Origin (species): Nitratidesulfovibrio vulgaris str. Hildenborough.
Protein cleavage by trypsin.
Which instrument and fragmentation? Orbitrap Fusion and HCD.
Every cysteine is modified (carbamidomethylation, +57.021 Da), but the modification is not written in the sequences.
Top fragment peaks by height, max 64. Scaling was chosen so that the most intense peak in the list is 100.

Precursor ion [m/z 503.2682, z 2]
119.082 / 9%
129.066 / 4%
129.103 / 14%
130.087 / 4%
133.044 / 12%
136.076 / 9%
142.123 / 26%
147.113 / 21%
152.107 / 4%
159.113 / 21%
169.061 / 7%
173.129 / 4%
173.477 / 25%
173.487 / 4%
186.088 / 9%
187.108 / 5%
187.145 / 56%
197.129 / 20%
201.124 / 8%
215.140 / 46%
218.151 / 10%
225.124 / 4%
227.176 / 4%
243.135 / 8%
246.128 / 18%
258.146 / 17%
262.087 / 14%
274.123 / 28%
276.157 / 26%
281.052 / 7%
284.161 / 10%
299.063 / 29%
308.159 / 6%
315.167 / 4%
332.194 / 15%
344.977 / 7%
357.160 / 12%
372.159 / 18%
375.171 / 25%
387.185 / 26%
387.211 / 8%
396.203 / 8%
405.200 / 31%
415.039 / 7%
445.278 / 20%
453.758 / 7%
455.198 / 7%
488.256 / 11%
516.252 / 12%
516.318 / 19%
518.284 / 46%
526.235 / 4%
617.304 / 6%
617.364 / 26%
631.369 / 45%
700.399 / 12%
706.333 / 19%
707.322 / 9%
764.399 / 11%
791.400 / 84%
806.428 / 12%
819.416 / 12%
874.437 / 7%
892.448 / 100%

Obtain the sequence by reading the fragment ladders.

Precursor record: m/z 503.2682 | charge 2+ | neutral mass 1004.522 Da.

y series, C-terminal end first, starting from the mass of water plus a proton (19.018):
y1 147.113: +128.095 = K
y2 276.157: +129.044 = E
y3 405.200: +129.043 = E
y4 518.284: +113.084 = L/I
y5 631.369: +113.085 = L/I
y6 791.400: +160.031 = C(+57.02)
y7 892.448: +101.048 = T
Subtract the last y ion from the whole peptide (MH+): 113.08 = L/I

b series from the N-terminal end, starting value H+ (1.007):
b2 215.140: +214.133 = maybe L/I + T; order not shown
b3 375.171: +160.031 = C(+57.02)
b4 488.256: +113.085 = L/I

ITCLIEEK is the matched peptide, and its calculated mass is 1004.521 Da. Note that the steps do not separate L from I.

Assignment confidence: very strong
Identified fragments:
| m/z | ion |
|---|---|
| 147.11 | y1 +K |
| 276.16 | y2 +E |
| 405.20 | y3 +E |
| 518.28 | y4 +I |
| 631.37 | y5 +L |
| 791.40 | y6 +C |
| 396.20 | y6(2+) |
| 892.45 | y7 +T |
| 215.14 | b2 +IT |
| 375.17 | b3 +C |
| 488.26 | b4 +L |
| 129.10 | y1-H2O |
| 130.09 | y1-NH3 |
| 258.15 | y2-H2O |
| 387.19 | y3-H2O |
| 874.44 | y7-H2O |
| 197.13 | b2-H2O |
| 357.16 | b3-H2O |
| 187.15 | a2 |
| 227.18 | LI internal |
| 246.13 | CL-CO internal |
| 262.09 | TC internal |
| 274.12 | CL internal |
| 516.25 | CLIE internal |
| 133.04 | Imm-C(cam) |
Probably mixed in: ELM[Oxidation]TAINAK (2+), giving y2 218.15, b2 243.14, y3 332.19, y4 445.28, y5 516.32, y6 617.36, y7 764.40